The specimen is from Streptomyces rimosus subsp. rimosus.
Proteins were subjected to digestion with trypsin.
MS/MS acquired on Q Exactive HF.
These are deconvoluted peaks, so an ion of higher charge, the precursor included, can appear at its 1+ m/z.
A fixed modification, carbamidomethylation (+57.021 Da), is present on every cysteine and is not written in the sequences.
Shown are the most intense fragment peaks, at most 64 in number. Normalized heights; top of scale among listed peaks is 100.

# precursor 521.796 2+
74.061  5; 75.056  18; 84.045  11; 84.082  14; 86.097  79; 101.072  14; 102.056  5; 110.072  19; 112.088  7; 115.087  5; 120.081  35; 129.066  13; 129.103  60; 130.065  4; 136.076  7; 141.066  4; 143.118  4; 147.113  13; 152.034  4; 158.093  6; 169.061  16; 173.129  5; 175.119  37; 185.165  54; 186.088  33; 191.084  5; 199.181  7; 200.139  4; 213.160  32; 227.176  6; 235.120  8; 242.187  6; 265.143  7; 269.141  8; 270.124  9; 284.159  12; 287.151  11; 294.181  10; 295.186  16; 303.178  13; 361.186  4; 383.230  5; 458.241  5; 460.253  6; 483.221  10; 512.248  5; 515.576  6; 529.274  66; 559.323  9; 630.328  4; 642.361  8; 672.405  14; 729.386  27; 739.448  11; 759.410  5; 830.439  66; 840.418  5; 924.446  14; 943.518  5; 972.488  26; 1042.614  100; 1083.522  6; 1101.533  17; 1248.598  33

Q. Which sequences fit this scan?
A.
#1 VLTSLPAGER | near certain, 99%

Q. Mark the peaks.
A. 86.097: imm(L/I), 830.439: y8, 529.274: y5, 185.165: a2, 175.119: y1, 213.160: b2, 729.386: y7, 739.448: b8, 84.045: imm(E-H2O), 642.361: y6, 112.088: imm(R-NH3), 265.143: y5²⁺, 158.093: y1-NH3, 74.061: imm(T), 512.248: y5-NH3, 102.056: imm(E), 943.518: y9, 383.230: b4-H2O, 361.186: y3

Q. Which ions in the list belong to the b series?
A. b2 and b8.